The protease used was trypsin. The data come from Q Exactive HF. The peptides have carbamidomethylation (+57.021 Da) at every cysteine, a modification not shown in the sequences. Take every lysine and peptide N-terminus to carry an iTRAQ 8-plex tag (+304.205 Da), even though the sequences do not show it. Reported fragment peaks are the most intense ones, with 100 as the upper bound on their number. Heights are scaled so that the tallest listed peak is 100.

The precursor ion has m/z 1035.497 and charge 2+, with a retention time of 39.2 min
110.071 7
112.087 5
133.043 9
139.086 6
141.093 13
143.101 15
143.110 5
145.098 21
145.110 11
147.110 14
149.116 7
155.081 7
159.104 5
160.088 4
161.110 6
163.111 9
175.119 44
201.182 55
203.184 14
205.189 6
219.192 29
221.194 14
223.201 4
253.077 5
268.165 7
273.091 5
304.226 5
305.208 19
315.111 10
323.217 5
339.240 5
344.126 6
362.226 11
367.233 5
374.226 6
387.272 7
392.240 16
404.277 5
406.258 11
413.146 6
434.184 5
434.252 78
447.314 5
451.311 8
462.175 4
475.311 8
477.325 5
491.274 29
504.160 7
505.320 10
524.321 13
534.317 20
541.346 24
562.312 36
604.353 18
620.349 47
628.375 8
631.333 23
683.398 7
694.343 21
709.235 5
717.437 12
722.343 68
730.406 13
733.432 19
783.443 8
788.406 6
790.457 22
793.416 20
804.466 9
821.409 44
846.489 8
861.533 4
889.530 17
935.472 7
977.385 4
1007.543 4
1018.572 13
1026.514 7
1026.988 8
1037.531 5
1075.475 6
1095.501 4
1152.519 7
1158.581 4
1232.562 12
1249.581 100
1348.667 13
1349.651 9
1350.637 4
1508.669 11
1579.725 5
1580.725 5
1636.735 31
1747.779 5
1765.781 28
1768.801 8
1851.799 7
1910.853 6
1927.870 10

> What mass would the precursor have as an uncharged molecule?
Computed: 2068.979 Da. Method: (m/z − 1.00728) × 2.

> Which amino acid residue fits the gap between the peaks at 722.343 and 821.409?
Gap 99.066: valine (V), residue mass 99.068.

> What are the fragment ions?
y1 +R 175.12, y3 +LV 387.27, y5 +PG 541.35, y6 +S 628.38, y7 +C 788.41, y8 +F 935.47, y9 +C 1095.50, y10 +G 1152.52, y11 +P 1249.58, y12 +V 1348.67, y13 +C 1508.67, y14 +A 1579.73, y15 +G 1636.74, b1 +E 434.25, b2 +G 491.27, b3 +A 562.31, b4 +C 722.34, b5 +V 821.41, y5-NH3 524.32, y11-NH3 1232.56, a1 406.26, a3 534.32, a4 694.34, a5 793.42, parent-NH3 2+ 1026.99, internal-PG 155.08, internal-PGL 268.17, internal-PGC 315.11, internal-PGLV 367.23, imm R-NH3 112.09, imm C(cam) 133.04, y14 13C 1580.73

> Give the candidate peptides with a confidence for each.
EGACVPGCFCSPGLVR
How sure: 99%

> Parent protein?
Putative hemocytin (C7M84_019118, A0A3R7P7D5), residues 2518 to 2533.

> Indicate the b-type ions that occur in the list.
b1, b2, b3, b4 and b5.